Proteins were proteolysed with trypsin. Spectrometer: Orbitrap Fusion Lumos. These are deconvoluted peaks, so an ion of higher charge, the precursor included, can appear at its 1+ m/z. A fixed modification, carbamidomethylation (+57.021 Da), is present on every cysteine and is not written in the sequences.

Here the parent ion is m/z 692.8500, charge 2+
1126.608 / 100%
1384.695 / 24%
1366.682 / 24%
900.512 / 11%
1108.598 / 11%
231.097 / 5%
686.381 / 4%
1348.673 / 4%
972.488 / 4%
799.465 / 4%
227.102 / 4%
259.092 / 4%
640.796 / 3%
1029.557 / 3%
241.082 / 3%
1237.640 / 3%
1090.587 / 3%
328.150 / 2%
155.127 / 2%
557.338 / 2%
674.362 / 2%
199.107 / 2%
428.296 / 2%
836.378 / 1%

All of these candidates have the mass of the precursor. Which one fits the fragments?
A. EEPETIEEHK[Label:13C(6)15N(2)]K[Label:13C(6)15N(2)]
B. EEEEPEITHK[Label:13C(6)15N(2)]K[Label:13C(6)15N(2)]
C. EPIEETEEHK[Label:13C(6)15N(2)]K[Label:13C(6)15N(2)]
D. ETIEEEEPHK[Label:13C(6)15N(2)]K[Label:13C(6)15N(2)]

A, EEPETIEEHK[Label:13C(6)15N(2)]K[Label:13C(6)15N(2)].

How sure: secure
Labelled peaks: y1 = 155.13 | int. EP-CO = 199.11 | int. EP = 227.10 | a2 = 231.10 | b2-H2O = 241.08 | b2 = 259.09 | a3 = 328.15 | y3 = 428.30 | y4 = 557.34 | y5 = 686.38 | y6 = 799.47 | y7 = 900.51 | y8 = 1029.56 | y9-H2O = 1108.60 | y9 = 1126.61 | y10-H2O = 1237.64 | precursor = 1384.70